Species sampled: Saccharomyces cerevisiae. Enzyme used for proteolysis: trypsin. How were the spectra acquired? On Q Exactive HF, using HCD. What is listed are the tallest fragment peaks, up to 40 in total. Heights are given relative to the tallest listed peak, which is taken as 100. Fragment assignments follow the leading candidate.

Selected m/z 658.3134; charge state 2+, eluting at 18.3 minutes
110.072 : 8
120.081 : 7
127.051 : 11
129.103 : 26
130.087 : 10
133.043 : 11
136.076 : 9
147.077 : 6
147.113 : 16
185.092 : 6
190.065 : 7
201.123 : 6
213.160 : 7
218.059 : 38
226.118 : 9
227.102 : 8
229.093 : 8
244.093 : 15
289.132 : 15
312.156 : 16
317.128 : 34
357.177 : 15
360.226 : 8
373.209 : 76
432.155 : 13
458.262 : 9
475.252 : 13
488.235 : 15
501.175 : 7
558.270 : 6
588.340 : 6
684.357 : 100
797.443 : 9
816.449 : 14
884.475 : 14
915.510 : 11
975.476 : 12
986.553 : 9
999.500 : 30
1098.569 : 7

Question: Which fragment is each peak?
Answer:
129.103,y1-H2O
130.087,y1-NH3
133.043,a1
147.113,y1
190.065,a2
201.123,internal SI
218.059,b2
227.102,internal PE
289.132,a3
312.156,internal PVD
317.128,b3
373.209,y3
432.155,b4
488.235,y4
501.175,b5-H2O
684.357,y6
797.443,y7
884.475,y8
999.500,y9
1098.569,y10

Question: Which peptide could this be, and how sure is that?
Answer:
- C[+57.0215]GVDSIPVDPEK (0.99)

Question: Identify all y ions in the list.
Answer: y1, y3, y4, y6, y7, y8, y9 and y10.

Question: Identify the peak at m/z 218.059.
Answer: m/z 218.059, ion b2, the first 2 residues (CG), charge 1+.

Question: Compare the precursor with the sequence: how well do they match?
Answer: The calculated m/z comes out at 658.3136, for an error of -0.2 ppm.